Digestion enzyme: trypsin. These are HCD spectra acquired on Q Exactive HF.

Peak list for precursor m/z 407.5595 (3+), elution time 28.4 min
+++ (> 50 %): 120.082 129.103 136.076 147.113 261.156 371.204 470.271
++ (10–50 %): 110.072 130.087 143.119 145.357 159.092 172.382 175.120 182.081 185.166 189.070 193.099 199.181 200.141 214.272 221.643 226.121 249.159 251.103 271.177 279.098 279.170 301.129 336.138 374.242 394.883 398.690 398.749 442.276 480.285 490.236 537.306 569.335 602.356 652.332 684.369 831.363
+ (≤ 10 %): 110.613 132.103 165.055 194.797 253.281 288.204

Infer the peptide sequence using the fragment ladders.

Precursor neutral mass is 1219.657 Da (m/z 407.5595, charge state 3+).

y series read C-terminus first; origin at water plus a proton (19.018):
y1 147.113: +128.095 = K
y2 261.156: +114.043 = N
y3 374.242: +113.086 = L/I
y4 537.306: +163.064 = Y
y5 652.332: +115.026 = D
The last y ion falls 568.33 short of MH+, which corresponds to an unassigned stretch

Start at 1.007 (a proton) and follow the b series from the N-terminus:
b ion 371.204: +370.197 = an unassigned stretch
b ion 470.271: +99.067 = V
b ion 569.335: +99.064 = V
b ion 684.369: +115.034 = D

Putting the steps together: (370.197 Da)VVDYLNK. This is not a full sequence. Each L may be isoleucine.

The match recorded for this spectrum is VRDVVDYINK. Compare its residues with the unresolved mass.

- VRD: calculated 370.196, observed 370.197
Its calculated mass is 1219.656 Da, and the precursor gives 1219.657.

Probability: 0.99
Fragment assignments: 129.10 [y1-H2O], 130.09 [y1-NH3], 136.08 [Y immonium], 147.11 [y1], 251.10 [internal DY-CO], 261.16 [y2], 279.10 [internal DY], 371.20 [b3], 374.24 [y3], 442.28 [a4], 470.27 [b4], 537.31 [y4], 569.34 [b5], 652.33 [y5], 684.37 [b6]